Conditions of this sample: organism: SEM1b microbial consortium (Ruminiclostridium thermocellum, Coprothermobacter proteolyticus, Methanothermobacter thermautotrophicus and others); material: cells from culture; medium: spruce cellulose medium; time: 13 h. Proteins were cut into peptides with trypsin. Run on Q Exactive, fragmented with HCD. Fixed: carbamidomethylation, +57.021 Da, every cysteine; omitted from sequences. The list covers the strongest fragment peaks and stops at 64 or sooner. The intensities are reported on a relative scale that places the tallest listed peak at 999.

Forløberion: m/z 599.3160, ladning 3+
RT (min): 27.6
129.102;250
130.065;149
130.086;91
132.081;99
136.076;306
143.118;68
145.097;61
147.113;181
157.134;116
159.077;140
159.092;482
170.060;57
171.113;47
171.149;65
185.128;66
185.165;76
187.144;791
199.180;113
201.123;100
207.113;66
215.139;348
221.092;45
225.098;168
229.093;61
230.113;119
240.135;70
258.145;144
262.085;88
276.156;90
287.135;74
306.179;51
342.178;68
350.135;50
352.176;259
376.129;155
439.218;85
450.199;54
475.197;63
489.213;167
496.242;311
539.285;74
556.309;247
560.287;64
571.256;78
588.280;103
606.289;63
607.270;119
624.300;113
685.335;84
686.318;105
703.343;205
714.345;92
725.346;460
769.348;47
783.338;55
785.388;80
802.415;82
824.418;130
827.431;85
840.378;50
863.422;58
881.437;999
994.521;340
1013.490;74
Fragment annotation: 129.102 [y1-H2O], 130.086 [y1-NH3], 136.076 [imm. Y], 143.118 [internal IG-CO], 147.113 [y1], 171.113 [internal IG], 187.144 [a2], 201.123 [internal VT], 215.139 [b2], 221.092 [internal GY], 229.093 [internal NN], 230.113 [internal TQ], 258.145 [y2-H2O], 262.085 [internal NM[Oxidation]], 276.156 [y2], 287.135 [internal TQG], 342.178 [internal INN], 350.135 [internal GYE], 376.129 [internal NNM[Oxidation]], 439.218 [y3], 450.199 [internal TQGY], 475.197 [internal NNM[Oxidation]V], 489.213 [internal INNM[Oxidation]], 496.242 [y4], 539.285 [b5-NH3], 556.309 [b5], 606.289 [y5-H2O], 607.270 [y5-NH3], 624.300 [y5], 685.335 [b6-H2O], 686.318 [b6-NH3], 703.343 [b6], 725.346 [y6], 785.388 [b7-NH3], 802.415 [b7], 824.418 [y7], 863.422 [y8-H2O], 881.437 [y8], 994.521 [y9]
Peptide call: TLINNM[Oxidation]VIGVTQGYEK
Chance of being right: 0.99
Chemical formula: C78H130N20O26S
Monoisotopic mass: 1794.9186 Da
Precursor mass error: +4.2 ppm
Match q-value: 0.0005
Measured neutral mass: 1794.926 Da